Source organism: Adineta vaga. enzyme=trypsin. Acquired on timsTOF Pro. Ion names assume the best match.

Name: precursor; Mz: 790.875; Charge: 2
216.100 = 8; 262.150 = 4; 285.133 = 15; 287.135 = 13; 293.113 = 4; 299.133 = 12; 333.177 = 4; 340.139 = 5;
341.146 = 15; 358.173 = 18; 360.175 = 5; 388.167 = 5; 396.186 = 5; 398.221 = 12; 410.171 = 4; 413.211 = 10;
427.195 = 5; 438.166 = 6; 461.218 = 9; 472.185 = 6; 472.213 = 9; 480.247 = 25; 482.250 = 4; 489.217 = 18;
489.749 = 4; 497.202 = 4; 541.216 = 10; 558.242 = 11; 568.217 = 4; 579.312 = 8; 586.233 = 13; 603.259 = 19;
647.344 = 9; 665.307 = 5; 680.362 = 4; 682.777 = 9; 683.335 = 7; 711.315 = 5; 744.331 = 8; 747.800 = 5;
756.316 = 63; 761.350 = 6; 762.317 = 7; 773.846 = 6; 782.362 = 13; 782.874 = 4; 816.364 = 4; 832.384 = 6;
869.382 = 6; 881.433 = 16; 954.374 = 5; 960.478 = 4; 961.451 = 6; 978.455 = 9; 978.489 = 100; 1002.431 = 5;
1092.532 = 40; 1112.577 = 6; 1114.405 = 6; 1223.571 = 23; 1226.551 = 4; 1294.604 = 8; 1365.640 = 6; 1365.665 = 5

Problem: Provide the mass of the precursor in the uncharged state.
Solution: Mass (neutral) 1579.735 Da, computed as (m/z − 1.00728) × 2.

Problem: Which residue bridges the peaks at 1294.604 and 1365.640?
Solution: That is a gap of 71.036, so it matches alanine (A) (residue mass 71.037).

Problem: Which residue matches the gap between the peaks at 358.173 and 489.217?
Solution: The step is 131.044; methionine (M) has residue mass 131.040 and matches it.

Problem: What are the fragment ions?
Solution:
333.177,y3 +DAK
480.247,y4 +F
579.312,y5 +V
680.362,y6 +T
881.433,y8 +SN
978.489,y9 +P
489.749,y9 2+
1092.532,y10 +N
1223.571,y11 +M
1294.604,y12 +A
1365.640,y13 +A
683.335,y13 2+
216.100,b2 +SQ
287.135,b3 +A
358.173,b4 +A
489.217,b5 +M
603.259,b6 +N
1002.431,b10
960.478,y9-H2O
961.451,y9-NH3
341.146,b4-NH3
472.185,b5-NH3
586.233,b6-NH3
461.218,a5
782.362,parent-NH3 2+
299.133,int NPS
388.167,int AAMN

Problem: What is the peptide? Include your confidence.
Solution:
* SQAAMNPSNTVFDAK	0.99

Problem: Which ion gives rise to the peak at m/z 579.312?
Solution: The ion y5 accounts for m/z 579.312: the last 5 residues (VFDAK), charge 1+.

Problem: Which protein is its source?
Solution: Uncharacterized protein (EDS130_LOCUS15400, A0A814HKE9, Adineta ricciae), residues 63 to 77; number of other genes with the same peptide: 4.